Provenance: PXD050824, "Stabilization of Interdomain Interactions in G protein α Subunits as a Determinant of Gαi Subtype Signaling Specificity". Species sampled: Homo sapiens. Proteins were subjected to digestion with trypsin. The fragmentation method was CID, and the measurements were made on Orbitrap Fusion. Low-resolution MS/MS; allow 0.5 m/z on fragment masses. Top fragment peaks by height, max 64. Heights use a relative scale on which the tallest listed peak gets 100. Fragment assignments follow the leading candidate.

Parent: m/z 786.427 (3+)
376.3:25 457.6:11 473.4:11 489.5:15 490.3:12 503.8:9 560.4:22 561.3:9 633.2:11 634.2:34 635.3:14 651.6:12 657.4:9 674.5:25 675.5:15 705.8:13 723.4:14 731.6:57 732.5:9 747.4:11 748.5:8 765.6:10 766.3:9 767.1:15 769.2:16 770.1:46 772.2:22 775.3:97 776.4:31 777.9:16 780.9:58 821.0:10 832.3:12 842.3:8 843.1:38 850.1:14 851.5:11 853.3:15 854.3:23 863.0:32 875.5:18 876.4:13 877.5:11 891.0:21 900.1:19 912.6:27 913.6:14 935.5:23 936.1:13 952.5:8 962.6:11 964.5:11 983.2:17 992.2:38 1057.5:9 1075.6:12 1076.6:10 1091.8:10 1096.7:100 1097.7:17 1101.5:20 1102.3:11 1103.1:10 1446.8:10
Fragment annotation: y1 376.3; y2 489.5; y3 560.4; y4 674.5; y5 775.3; y6 912.6; b4 634.2; b5 747.4; b6 875.5; b7 962.6; b8 1075.6; b11^2 723.4; b13^2 842.3; y4-NH3 657.4; y3 iso1 561.3; b4 iso1 635.3; y5 iso1 776.4; b6 iso1 876.4; y6 iso1 913.6; b8 iso1 1076.6
Proposed peptide: [TMT6plex]-AMSDLQSLQNQHTNALK[TMT6plex], probability 99%
Modified residues: a TMT 6/10/11-plex tag on the N-terminus and a TMT 6/10/11-plex tag on K17 | Calculated monoisotopic mass: 2356.2575 Da | Matched intensity: 33% | From protein: Disks large homolog 5 (DLG5, Q8TDM6) | Protein positions: 198-214 | Order taken from the database: A1-D4, Q9-Q11